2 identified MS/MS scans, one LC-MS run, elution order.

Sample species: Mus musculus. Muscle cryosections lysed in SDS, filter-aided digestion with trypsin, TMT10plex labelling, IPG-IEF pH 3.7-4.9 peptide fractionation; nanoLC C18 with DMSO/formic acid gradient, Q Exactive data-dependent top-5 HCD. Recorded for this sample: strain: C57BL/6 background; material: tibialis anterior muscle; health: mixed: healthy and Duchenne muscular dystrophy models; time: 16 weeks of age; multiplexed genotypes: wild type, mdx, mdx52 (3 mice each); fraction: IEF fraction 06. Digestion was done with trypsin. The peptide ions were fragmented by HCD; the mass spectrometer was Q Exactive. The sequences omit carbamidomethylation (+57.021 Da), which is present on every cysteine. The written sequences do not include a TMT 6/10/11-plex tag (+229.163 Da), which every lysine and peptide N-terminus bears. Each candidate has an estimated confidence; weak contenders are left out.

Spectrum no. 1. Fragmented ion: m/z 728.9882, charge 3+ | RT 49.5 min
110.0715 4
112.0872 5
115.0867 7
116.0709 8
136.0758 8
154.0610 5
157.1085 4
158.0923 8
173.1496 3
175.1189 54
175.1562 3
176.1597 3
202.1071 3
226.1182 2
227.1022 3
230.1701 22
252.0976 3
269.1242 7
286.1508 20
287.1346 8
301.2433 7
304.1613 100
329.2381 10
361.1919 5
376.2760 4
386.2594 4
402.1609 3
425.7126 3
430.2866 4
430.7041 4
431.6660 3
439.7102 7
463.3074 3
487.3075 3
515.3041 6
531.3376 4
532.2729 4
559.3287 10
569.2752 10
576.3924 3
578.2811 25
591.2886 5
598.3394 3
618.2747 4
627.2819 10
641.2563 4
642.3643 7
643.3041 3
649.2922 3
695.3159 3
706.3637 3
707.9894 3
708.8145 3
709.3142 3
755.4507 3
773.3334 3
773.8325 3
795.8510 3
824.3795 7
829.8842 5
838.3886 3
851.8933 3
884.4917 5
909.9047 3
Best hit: VTEM[Oxidation]LEYPDYELDER + a calcium ion in place of two protons (+37.947 Da) (site open)
Posterior probability: 90%
Alternative assignments: nothing close
Identified fragments: 304.1613 is y2; 175.1189 is y1; 230.1701 is tag ion; 286.1508 is y2-H2O; 559.3287 is b3; 329.2381 is b1; 136.0758 is Imm-Y; 287.1346 is y2-NH3; 158.0923 is y1-NH3; 301.2433 is a1; 642.3643 is b4-CH4SO; 884.4917 is b6-CH4SO; 112.0872 is Imm-R-NH3; 157.1085 is y1-H2O; 532.2729 is y4; 430.2866 is b2; 531.3376 is a3; 431.6660 is y6(2+); 402.1609 is y3-NH3; 755.4507 is b5-CH4SO; 706.3637 is b4

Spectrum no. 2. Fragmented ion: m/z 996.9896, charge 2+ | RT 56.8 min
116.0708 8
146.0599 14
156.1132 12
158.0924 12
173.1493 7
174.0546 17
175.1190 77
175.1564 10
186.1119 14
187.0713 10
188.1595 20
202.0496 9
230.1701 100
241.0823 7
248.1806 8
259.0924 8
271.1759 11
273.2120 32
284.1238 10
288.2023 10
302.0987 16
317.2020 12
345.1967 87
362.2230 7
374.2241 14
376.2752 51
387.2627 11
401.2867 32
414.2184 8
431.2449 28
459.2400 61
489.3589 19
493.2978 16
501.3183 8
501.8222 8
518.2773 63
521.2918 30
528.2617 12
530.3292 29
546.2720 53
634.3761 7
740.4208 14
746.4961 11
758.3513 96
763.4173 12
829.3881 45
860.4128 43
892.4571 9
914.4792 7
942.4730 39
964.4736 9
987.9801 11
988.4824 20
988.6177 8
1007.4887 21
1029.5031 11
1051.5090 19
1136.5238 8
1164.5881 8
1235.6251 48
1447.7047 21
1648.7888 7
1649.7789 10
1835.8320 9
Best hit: DNSPDALSSW[Dioxidation]EELLR
Posterior probability: 85%
Alternative assignments: none of these [15%]
Molecular formula: C82[13C]4H134N21[15N]O32; Monoisotopic mass: 1991.9639 Da
Identified fragments: 230.1701 is tag ion; 758.3513 is b5; 345.1967 is b1; 175.1190 is y1; 518.2773 is a3; 459.2400 is b2; 546.2720 is b3; 1235.6251 is y10; 829.3881 is b6; 860.4128 is y6-NH3; 942.4730 is b7; 401.2867 is y3; 530.3292 is y4; 431.2449 is a2; 1447.7047 is y12; 988.4824 is prec-NH3(2+); 1051.5090 is y8; 528.2617 is b3-H2O; 158.0924 is y1-NH3; 317.2020 is a1; 987.9801 is prec-H2O(2+); 271.1759 is y2-NH3; 1029.5031 is b8; 284.1238 is int. PDA; 288.2023 is y2; 187.0713 is int. DA; 1649.7789 is y14 iso1; 964.4736 is y7; 259.0924 is int. EE; 1164.5881 is y9; 914.4792 is a7; 241.0823 is int. EE-H2O; 1648.7888 is y14